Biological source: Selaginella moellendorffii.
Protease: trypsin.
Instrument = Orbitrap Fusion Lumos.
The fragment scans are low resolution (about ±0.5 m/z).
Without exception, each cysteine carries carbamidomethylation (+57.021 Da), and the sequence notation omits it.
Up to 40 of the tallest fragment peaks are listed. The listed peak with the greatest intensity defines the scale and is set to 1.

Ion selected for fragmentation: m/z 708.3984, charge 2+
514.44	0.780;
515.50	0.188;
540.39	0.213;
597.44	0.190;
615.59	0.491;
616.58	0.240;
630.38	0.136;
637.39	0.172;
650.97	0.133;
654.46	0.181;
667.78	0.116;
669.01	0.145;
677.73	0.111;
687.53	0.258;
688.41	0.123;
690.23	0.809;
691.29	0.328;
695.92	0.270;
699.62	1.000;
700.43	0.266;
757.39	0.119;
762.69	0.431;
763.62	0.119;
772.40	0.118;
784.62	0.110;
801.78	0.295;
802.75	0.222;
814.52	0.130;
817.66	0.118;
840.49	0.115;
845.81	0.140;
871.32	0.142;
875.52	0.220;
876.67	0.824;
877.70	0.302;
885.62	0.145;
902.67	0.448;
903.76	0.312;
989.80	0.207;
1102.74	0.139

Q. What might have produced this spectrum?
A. ALELLNFTPVNGK
How sure: 99%

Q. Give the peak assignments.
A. y5 (514.44) | y5 isotope (515.50) | b5 (540.39) | y6 (615.59) | y6 isotope (616.58) | b6 (654.46) | p-18^2 (699.62) | y7 (762.69) | y7 isotope (763.62) | b7-17 (784.62) | b7 (801.78) | y8 (876.67) | y8 isotope (877.70) | b8-17 (885.62) | b8 (902.67) | b8 isotope (903.76) | y9 (989.80) | y10 (1102.74)

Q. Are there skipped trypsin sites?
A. No site was missed.

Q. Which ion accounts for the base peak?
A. It is p-18^2 at m/z 699.62: the whole peptide after loss of water.

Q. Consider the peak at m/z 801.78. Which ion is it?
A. m/z: 801.78 | Ion: b7 | Description: the first 7 residues (ALELLNF), charge 1+